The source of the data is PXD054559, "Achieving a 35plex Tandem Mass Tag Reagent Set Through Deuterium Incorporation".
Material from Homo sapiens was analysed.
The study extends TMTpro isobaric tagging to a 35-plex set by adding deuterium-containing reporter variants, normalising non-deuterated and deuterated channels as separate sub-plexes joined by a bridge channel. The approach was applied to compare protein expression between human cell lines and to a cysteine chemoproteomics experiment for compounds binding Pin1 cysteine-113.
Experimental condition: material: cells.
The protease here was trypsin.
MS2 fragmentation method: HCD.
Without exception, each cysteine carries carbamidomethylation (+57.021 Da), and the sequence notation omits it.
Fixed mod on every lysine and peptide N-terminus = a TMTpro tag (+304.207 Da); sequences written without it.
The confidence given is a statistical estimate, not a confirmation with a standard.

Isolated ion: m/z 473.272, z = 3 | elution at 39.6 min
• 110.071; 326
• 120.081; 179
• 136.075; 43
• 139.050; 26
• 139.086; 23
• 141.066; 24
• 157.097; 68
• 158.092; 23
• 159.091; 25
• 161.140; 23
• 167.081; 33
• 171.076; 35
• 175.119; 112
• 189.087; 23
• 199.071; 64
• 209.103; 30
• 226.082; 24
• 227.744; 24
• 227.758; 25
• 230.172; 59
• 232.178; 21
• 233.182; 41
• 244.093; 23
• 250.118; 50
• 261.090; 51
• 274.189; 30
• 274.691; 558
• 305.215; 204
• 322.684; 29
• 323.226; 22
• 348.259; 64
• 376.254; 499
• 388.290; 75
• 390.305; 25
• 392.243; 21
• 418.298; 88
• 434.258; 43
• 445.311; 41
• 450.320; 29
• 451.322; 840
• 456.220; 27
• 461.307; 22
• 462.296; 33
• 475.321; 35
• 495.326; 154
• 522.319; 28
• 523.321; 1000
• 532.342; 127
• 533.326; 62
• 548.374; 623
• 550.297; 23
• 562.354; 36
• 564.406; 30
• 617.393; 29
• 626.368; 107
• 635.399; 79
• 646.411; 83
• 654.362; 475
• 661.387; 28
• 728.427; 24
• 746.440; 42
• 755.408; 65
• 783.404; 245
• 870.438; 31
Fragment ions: 451.322 is y1; 548.374 is y2; 274.691 is y2 2+; 376.254 is b1; 523.321 is b2; 654.362 is b3; 783.404 is b4; 870.438 is b5; 617.393 is y3-H2O; 746.440 is y4-H2O; 348.259 is a1; 495.326 is a2; 626.368 is a3; 755.408 is a4; 261.090 is internal-ME; 120.081 is immonium F; 305.215 is intact tag
Rank 1: AFMESPK
Reliability: near certain
PTMs: only the fixed ones | Bond coverage: 6 of 6 | Taxon: Homo sapiens | Precursor neutral mass: 1416.794 Da